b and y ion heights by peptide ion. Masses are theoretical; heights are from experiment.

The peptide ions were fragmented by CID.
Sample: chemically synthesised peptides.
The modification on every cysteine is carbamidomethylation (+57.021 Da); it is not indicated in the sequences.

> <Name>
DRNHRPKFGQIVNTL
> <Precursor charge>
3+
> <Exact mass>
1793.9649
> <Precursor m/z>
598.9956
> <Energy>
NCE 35
m/z (Th) | int | ion
233.150 | 5 | y_2
262.122 | 1 | b_4^2+
272.135 | 1 | b_2
340.173 | 3 | b_5^2+
347.193 | 2 | y_3
386.178 | 1 | b_3
388.699 | 1 | b_6^2+
446.261 | 2 | y_4
510.298 | 3 | y_9^2+
523.237 | 4 | b_4
526.281 | 3 | b_8^2+
554.792 | 9 | b_9^2+
559.345 | 2 | y_5
618.821 | 5 | b_10^2+
675.363 | 26 | b_11^2+
679.338 | 2 | b_5
687.404 | 1 | y_6
705.404 | 2 | y_12^2+
724.897 | 100 | b_12^2+
744.425 | 1 | y_7
762.426 | 1 | y_13^2+
776.391 | 12 | b_6
781.919 | 65 | b_13^2+
832.442 | 13 | b_14^2+
840.476 | 5 | y_14^2+
891.493 | 1 | y_8
904.486 | 1 | b_7
1019.588 | 1 | y_9
1051.554 | 1 | b_8
1116.641 | 1 | y_10
1272.742 | 1 | y_11
$$$$

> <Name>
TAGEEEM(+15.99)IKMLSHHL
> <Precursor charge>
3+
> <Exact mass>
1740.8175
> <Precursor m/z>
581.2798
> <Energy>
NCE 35
m/z (Th) | int | ion
173.092 | 2 | b_2
230.114 | 1 | b_3
247.130 | 1 | y_4^2+
269.161 | 1 | y_2
359.156 | 1 | b_4
369.192 | 1 | y_6^2+
406.220 | 1 | y_3
433.239 | 1 | y_7^2+
488.199 | 2 | b_5
493.252 | 3 | y_4
503.232 | 2 | b_9^2+
563.299 | 24 | y_9^2+
568.752 | 11 | b_10^2+
606.336 | 1 | y_5
617.241 | 1 | b_6
625.294 | 1 | b_11^2+
627.820 | 2 | y_10^2+
668.810 | 1 | b_12^2+
692.342 | 8 | y_11^2+
737.339 | 1 | b_13^2+
737.376 | 1 | y_6
756.863 | 5 | y_12^2+
764.277 | 1 | b_7
785.374 | 100 | y_13^2+
805.869 | 1 | b_14^2+
820.892 | 9 | y_14^2+
865.471 | 1 | y_7
877.361 | 1 | b_8
978.555 | 1 | y_8
1005.456 | 1 | b_9
1125.591 | 1 | y_9
1136.496 | 1 | b_10
1249.580 | 1 | b_11
1336.612 | 1 | b_12
$$$$

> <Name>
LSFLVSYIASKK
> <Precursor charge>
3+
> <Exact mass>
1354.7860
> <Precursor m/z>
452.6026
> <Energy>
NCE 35
m/z (Th) | int | ion
138.108 | 1 | y_2^2+
147.113 | 1 | y_1
201.123 | 15 | b_2
217.142 | 1 | y_4^2+
273.684 | 1 | y_5^2+
275.208 | 1 | y_2
348.192 | 2 | b_3
355.216 | 1 | y_6^2+
362.240 | 3 | y_3
398.732 | 3 | y_7^2+
433.277 | 6 | y_4
448.266 | 1 | y_8^2+
461.276 | 1 | b_4
546.361 | 3 | y_5
560.344 | 1 | b_5
578.342 | 100 | y_10^2+
605.348 | 1 | b_11^2+
621.858 | 52 | y_11^2+
647.376 | 1 | b_6
709.424 | 1 | y_6
796.456 | 2 | y_7
810.440 | 1 | b_7
895.525 | 1 | y_8
923.524 | 1 | b_8
994.561 | 1 | b_9
1008.609 | 1 | y_9
1081.593 | 1 | b_10
$$$$

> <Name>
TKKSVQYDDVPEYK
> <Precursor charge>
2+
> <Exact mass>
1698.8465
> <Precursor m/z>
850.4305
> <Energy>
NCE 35
m/z (Th) | int | ion
310.176 | 23 | y_2
358.245 | 4 | b_3
418.237 | 1 | b_7^2+
439.219 | 2 | y_3
445.277 | 4 | b_4
536.271 | 87 | y_4
544.345 | 12 | b_5
578.761 | 1 | y_9^2+
628.296 | 1 | y_10^2+
635.340 | 90 | y_5
672.404 | 17 | b_6
695.846 | 4 | b_12^2+
735.859 | 97 | y_12^2+
750.367 | 32 | y_6
777.378 | 30 | b_13^2+
799.907 | 7 | y_13^2+
835.467 | 8 | b_7
865.394 | 12 | y_7
950.494 | 27 | b_8
1028.457 | 32 | y_8
1065.521 | 78 | b_9
1156.516 | 25 | y_9
1164.589 | 100 | b_10
1255.584 | 17 | y_10
1261.642 | 3 | b_11
1342.616 | 48 | y_11
1390.685 | 32 | b_12
1470.711 | 13 | y_12
1553.748 | 4 | b_13
$$$$

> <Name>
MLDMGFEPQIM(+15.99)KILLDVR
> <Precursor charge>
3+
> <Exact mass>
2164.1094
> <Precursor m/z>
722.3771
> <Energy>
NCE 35
m/z (Th) | int | ion
245.132 | 10 | b_2
274.187 | 7 | y_2
308.195 | 1 | y_5^2+
360.159 | 21 | b_3
389.214 | 3 | y_3
428.784 | 6 | y_7^2+
491.199 | 7 | b_4
502.298 | 11 | y_4
502.302 | 11 | y_8^2+
548.221 | 8 | b_5
558.844 | 5 | y_9^2+
615.382 | 11 | y_5
671.400 | 39 | y_11^2+
695.289 | 26 | b_6
728.466 | 3 | y_6
735.921 | 20 | y_12^2+
775.874 | 9 | b_13^2+
809.455 | 38 | y_13^2+
824.332 | 11 | b_7
832.416 | 9 | b_14^2+
837.966 | 100 | y_14^2+
856.561 | 5 | y_7
888.958 | 11 | b_15^2+
903.486 | 41 | y_15^2+
946.472 | 12 | b_16^2+
996.006 | 5 | b_17^2+
1003.597 | 2 | y_8
1017.542 | 24 | y_17^2+
1116.681 | 1 | y_9
1162.527 | 1 | b_10
1244.740 | 1 | y_10
1309.562 | 1 | b_11
1341.792 | 1 | y_11
1674.925 | 1 | y_14
$$$$

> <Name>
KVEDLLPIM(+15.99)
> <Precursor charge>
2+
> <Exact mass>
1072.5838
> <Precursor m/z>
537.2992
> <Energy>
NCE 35
m/z (Th) | int | ion
166.053 | 8 | y_1
228.171 | 1 | b_2
236.624 | 1 | b_4^2+
279.137 | 2 | y_2
349.708 | 1 | b_6^2+
376.190 | 100 | y_3
398.234 | 1 | b_7^2+
454.776 | 2 | b_8^2+
472.240 | 2 | b_4
489.274 | 38 | y_4
585.324 | 37 | b_5
602.358 | 2 | y_5
698.408 | 93 | b_6
717.385 | 3 | y_6
795.461 | 2 | b_7
846.428 | 1 | y_7
908.545 | 31 | b_8
945.496 | 1 | y_8
$$$$

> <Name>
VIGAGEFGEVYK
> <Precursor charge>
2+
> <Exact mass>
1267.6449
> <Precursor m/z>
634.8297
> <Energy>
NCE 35
m/z (Th) | int | ion
213.160 | 12 | b_2
270.181 | 9 | b_3
310.176 | 14 | y_2
341.218 | 6 | b_4
371.692 | 1 | y_6^2+
398.240 | 3 | b_5
409.245 | 9 | y_3
436.213 | 4 | y_7^2+
464.724 | 1 | y_8^2+
500.243 | 1 | y_9^2+
527.282 | 7 | b_6
528.753 | 14 | y_10^2+
538.287 | 3 | y_4
585.295 | 15 | y_11^2+
595.309 | 15 | y_5
674.351 | 7 | b_7
731.372 | 3 | b_8
742.377 | 20 | y_6
860.415 | 8 | b_9
871.420 | 22 | y_7
928.441 | 41 | y_8
959.483 | 18 | b_10
999.478 | 45 | y_9
1056.500 | 100 | y_10
1122.547 | 10 | b_11
1169.584 | 1 | y_11
$$$$

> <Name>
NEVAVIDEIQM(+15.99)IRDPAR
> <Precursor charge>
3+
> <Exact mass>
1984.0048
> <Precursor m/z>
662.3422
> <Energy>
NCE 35
m/z (Th) | int | ion
244.093 | 9 | b_2
246.156 | 1 | y_2
307.672 | 1 | y_5^2+
343.161 | 19 | b_3
343.209 | 19 | y_3
364.214 | 1 | y_6^2+
414.198 | 7 | b_4
437.732 | 3 | y_7^2+
458.236 | 1 | y_4
501.761 | 4 | y_8^2+
513.267 | 7 | b_5
558.303 | 3 | y_9^2+
614.337 | 1 | y_5
622.824 | 5 | y_10^2+
626.351 | 6 | b_6
680.338 | 19 | y_11^2+
727.421 | 1 | y_6
736.880 | 48 | y_12^2+
741.378 | 1 | b_7
764.395 | 1 | b_13^2+
786.414 | 39 | y_13^2+
821.909 | 100 | b_14^2+
821.933 | 100 | y_14^2+
870.420 | 2 | b_8
870.435 | 2 | b_15^2+
871.467 | 81 | y_15^2+
874.456 | 1 | y_7
905.954 | 1 | b_16^2+
935.988 | 1 | y_16^2+
983.504 | 1 | b_9
1002.515 | 1 | y_8
1111.563 | 1 | b_10
1258.598 | 1 | b_11
1359.669 | 1 | y_11
1371.682 | 1 | b_12
$$$$

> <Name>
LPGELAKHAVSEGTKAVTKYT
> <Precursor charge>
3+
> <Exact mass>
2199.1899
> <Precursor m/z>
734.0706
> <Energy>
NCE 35
m/z (Th) | int | ion
211.144 | 2 | b_2
268.166 | 4 | b_3
283.129 | 13 | y_2
306.174 | 1 | y_5^2+
355.216 | 3 | b_7^2+
397.208 | 8 | b_4
405.740 | 3 | y_7^2+
411.224 | 7 | y_3
456.263 | 2 | y_8^2+
459.264 | 8 | b_9^2+
508.798 | 23 | b_10^2+
510.292 | 10 | b_5
512.271 | 9 | y_4
549.295 | 7 | y_10^2+
552.314 | 19 | b_11^2+
581.329 | 13 | b_6
592.812 | 15 | y_11^2+
611.340 | 10 | y_5
616.835 | 18 | b_12^2+
642.346 | 16 | y_12^2+
645.346 | 20 | b_13^2+
677.864 | 26 | y_13^2+
682.377 | 42 | y_6
709.424 | 28 | b_7
746.394 | 16 | y_14^2+
759.917 | 13 | b_15^2+
795.436 | 4 | b_16^2+
810.441 | 17 | y_15^2+
810.472 | 17 | y_7
844.970 | 36 | b_17^2+
845.960 | 23 | y_16^2+
895.494 | 27 | b_18^2+
902.502 | 23 | y_17^2+
911.520 | 7 | y_8
917.520 | 11 | b_9
959.541 | 100 | b_19^2+
967.023 | 7 | y_18^2+
968.541 | 20 | y_9
995.534 | 34 | y_19^2+
1016.589 | 7 | b_10
1041.073 | 8 | b_20^2+
1044.060 | 15 | y_20^2+
1097.584 | 5 | y_10
1103.621 | 2 | b_11
1184.616 | 14 | y_11
1232.663 | 7 | b_12
1283.684 | 2 | y_12
1289.685 | 1 | b_13
1354.721 | 1 | y_13
1390.733 | 1 | b_14
1491.780 | 1 | y_14
1688.933 | 1 | b_17
1690.912 | 1 | y_16
$$$$

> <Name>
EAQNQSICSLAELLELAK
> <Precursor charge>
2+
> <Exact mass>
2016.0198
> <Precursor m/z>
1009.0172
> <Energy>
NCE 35
m/z (Th) | int | ion
329.146 | 1 | b_3
331.234 | 4 | y_3
443.188 | 3 | b_4
460.277 | 8 | y_4
500.308 | 1 | y_9^2+
571.247 | 6 | b_5
573.361 | 15 | y_5
658.279 | 3 | b_6
680.381 | 2 | y_12^2+
686.445 | 13 | y_6
771.363 | 9 | b_7
787.927 | 6 | y_14^2+
815.487 | 16 | y_7
844.948 | 6 | y_15^2+
886.524 | 33 | y_8
908.977 | 11 | y_16^2+
931.394 | 12 | b_8
944.496 | 10 | y_17^2+
999.608 | 47 | y_9
1018.426 | 2 | b_9
1086.641 | 56 | y_10
1131.510 | 6 | b_10
1202.547 | 5 | b_11
1246.671 | 100 | y_11
1331.590 | 5 | b_12
1359.755 | 31 | y_12
1444.674 | 6 | b_13
1446.787 | 46 | y_13
1574.846 | 6 | y_14
1686.800 | 4 | b_15
1688.889 | 6 | y_15
1799.884 | 4 | b_16
1870.922 | 4 | b_17
$$$$

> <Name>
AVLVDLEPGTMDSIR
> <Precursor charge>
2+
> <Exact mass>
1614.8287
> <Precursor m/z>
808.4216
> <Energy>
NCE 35
m/z (Th) | int | ion
284.197 | 2 | b_3
288.203 | 1 | y_2
375.235 | 1 | y_3
383.265 | 2 | b_4
390.189 | 1 | y_7^2+
438.716 | 1 | y_8^2+
490.262 | 4 | y_4
498.292 | 4 | b_5
503.237 | 1 | y_9^2+
559.779 | 1 | y_10^2+
611.376 | 9 | b_6
617.293 | 1 | y_11^2+
621.302 | 4 | y_5
666.827 | 3 | y_12^2+
722.350 | 8 | y_6
723.369 | 6 | y_13^2+
740.419 | 51 | b_7
772.903 | 1 | y_14^2+
779.372 | 4 | y_7
837.472 | 1 | b_8
876.424 | 100 | y_8
894.493 | 2 | b_9
995.541 | 3 | b_10
1005.467 | 22 | y_9
1118.551 | 7 | y_10
1126.581 | 2 | b_11
1233.578 | 13 | y_11
1241.608 | 1 | b_12
1328.640 | 1 | b_13
1332.646 | 3 | y_12
1441.724 | 2 | b_14
1445.730 | 1 | y_13
$$$$

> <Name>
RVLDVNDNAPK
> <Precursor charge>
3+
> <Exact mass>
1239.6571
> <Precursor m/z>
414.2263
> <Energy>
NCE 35
m/z (Th) | int | ion
128.592 | 1 | b_2^2+
147.113 | 3 | y_1
158.105 | 1 | y_3^2+
185.134 | 2 | b_3^2+
215.126 | 2 | y_4^2+
242.648 | 2 | b_4^2+
244.166 | 19 | y_2
256.177 | 7 | b_2
272.640 | 4 | y_5^2+
292.182 | 23 | b_5^2+
315.203 | 11 | y_3
329.661 | 51 | y_6^2+
349.203 | 13 | b_6^2+
369.261 | 14 | b_3
379.196 | 18 | y_7^2+
406.717 | 1 | b_7^2+
429.246 | 14 | y_4
436.709 | 2 | y_8^2+
463.738 | 6 | b_8^2+
484.288 | 100 | b_4
493.251 | 1 | y_9^2+
499.257 | 35 | b_9^2+
542.785 | 1 | y_10^2+
544.273 | 38 | y_5
547.783 | 7 | b_10^2+
583.356 | 39 | b_5
658.315 | 43 | y_6
697.399 | 2 | b_6
757.384 | 1 | y_7
812.426 | 1 | b_7
872.411 | 1 | y_8
926.469 | 1 | b_8
985.495 | 1 | y_9
997.506 | 1 | b_9
$$$$

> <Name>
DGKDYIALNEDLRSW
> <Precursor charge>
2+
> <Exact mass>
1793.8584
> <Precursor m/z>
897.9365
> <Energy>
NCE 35
m/z (Th) | int | ion
292.129 | 1 | y_2
301.151 | 3 | b_3
382.185 | 1 | b_7^2+
416.178 | 13 | b_4
448.230 | 10 | y_3
460.217 | 1 | y_7^2+
552.278 | 1 | y_9^2+
560.269 | 1 | b_10^2+
561.314 | 62 | y_4
579.241 | 13 | b_5
674.325 | 7 | b_12^2+
676.341 | 14 | y_5
690.351 | 1 | y_11^2+
692.325 | 33 | b_6
752.376 | 38 | b_13^2+
763.362 | 17 | b_7
795.892 | 21 | b_14^2+
805.384 | 18 | y_6
811.912 | 16 | y_13^2+
840.423 | 71 | y_14^2+
876.446 | 18 | b_8
919.427 | 46 | y_7
990.489 | 5 | b_9
1032.511 | 41 | y_8
1103.548 | 100 | y_9
1119.532 | 9 | b_10
1216.632 | 30 | y_10
1234.559 | 33 | b_11
1347.643 | 5 | b_12
1379.695 | 18 | y_11
1494.722 | 14 | y_12
1503.744 | 1 | b_13
1590.776 | 1 | b_14
$$$$

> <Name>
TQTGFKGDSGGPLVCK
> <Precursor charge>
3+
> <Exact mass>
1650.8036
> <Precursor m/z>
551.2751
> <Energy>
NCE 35
m/z (Th) | int | ion
230.114 | 10 | b_2
260.152 | 1 | y_4^2+
307.143 | 2 | y_2
308.678 | 5 | y_5^2+
331.161 | 2 | b_3
332.177 | 1 | b_6^2+
337.189 | 2 | y_6^2+
360.687 | 1 | b_7^2+
365.699 | 1 | y_7^2+
388.183 | 1 | b_4
406.212 | 2 | y_3
409.215 | 2 | y_8^2+
418.201 | 1 | b_8^2+
461.717 | 1 | b_9^2+
490.228 | 1 | b_10^2+
495.240 | 1 | y_10^2+
519.296 | 3 | y_4
535.251 | 1 | b_5
559.287 | 1 | y_11^2+
567.265 | 1 | b_12^2+
616.349 | 4 | y_5
623.807 | 1 | b_13^2+
632.821 | 2 | y_12^2+
661.332 | 21 | y_13^2+
663.346 | 1 | b_6
673.341 | 2 | b_14^2+
673.370 | 2 | y_6
711.856 | 100 | y_14^2+
720.367 | 1 | b_7
730.392 | 2 | y_7
753.356 | 1 | b_15^2+
775.885 | 1 | y_15^2+
817.424 | 2 | y_8
835.394 | 1 | b_8
922.427 | 1 | b_9
932.451 | 1 | y_9
979.448 | 1 | b_10
989.472 | 1 | y_10
1036.469 | 1 | b_11
1117.567 | 1 | y_11
1246.606 | 1 | b_13
$$$$